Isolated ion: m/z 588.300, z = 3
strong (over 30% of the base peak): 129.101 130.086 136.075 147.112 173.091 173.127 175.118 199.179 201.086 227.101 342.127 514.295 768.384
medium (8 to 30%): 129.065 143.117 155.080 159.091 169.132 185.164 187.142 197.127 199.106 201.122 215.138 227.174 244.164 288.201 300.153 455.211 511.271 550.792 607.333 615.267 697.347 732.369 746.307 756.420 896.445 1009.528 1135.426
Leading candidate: AEVPEDILQAWAQHR
Certainty: 0.99
Explained intensity: 40%
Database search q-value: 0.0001
From protein: FAST kinase domain-containing protein 4 (TBRG4, A0A671TVS8)
Protein's organism: Sparus aurata
Observed mass: 1761.878 Da
Residues whose order the peaks leave open: A1-E2, P4-I7, A12-H14
Assigned peaks: 159.091 imm W; 173.091 a2; 175.118 y1; 201.086 b2; 300.153 b3; 342.127 PED internal; 455.211 EVPE internal; 511.271 y4; 697.347 y5; 732.369 y12²⁺; 768.384 y6; 896.445 y7; 1009.528 y8

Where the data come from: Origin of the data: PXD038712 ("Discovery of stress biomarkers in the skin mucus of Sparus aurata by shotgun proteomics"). The biological source of the sample is Sparus aurata. Skin mucus diluted, solubilised with DTT/EDTA buffer, cleaned up with a 2D clean-up kit, SP3 preparation, trypsin/LysC digestion; nanoLC C18 (50 cm) on Q Exactive, positive DDA top-10 HCD. The sample: material: skin mucus; treatment: hypoxia. Digestion protease: trypsin. Recorded on Q Exactive.